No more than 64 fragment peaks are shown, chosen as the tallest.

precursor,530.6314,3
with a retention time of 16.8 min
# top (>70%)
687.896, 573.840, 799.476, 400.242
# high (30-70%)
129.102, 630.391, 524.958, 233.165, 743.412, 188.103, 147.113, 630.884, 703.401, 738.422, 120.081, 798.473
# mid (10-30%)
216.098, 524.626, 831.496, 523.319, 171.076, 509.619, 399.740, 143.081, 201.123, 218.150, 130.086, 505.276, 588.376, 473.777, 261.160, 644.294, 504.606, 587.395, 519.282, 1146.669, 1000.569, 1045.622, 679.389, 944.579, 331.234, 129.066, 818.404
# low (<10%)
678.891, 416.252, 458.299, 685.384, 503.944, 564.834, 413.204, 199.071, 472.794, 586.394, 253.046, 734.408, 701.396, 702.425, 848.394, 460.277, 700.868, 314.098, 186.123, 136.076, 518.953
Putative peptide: NTDITTLKDKELAK
Chance of being right: 0.99
Calculated monoisotopic mass: 1588.8672 Da
Mass error: +3.2 ppm
Explained intensity: 51%
Cleavages seen: 12 of 13
Measured neutral mass: 1588.872 Da
Order not shown by the fragments: D3-I4
Labelled peaks:
- 147.113: y1
- 218.150: y2
- 331.234: y3
- 460.277: y4
- 588.376: y5
- 703.401: y6
- 831.496: y7
- 416.252: y7(2+)
- 944.579: y8
- 472.794: y8(2+)
- 1045.622: y9
- 523.319: y9(2+)
- 1146.669: y10
- 573.840: y10(2+)
- 687.896: y12(2+)
- 738.422: y13(2+)
- 216.098: b2
- 129.102: y1-18
- 130.086: y1-17
- 201.123: y2-17
- 685.384: y6-18
- 564.834: y10-18(2+)
- 678.891: y12-18(2+)
- 679.389: y12-17(2+)
- 199.071: b2-17
- 314.098: b3-17
- 188.103: a2
- 524.626: precursor-18(3+)
- 524.958: precursor-17(3+)

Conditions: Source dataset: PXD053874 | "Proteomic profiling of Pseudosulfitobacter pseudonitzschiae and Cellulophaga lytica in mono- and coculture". Species listed for the study: Cellulophaga lytica and Pseudosulfitobacter pseudonitzschiae. The protein sample was treated with trypsin for digestion. For these measurements the instrument was Orbitrap Exploris 480 and fragmentation was done by HCD.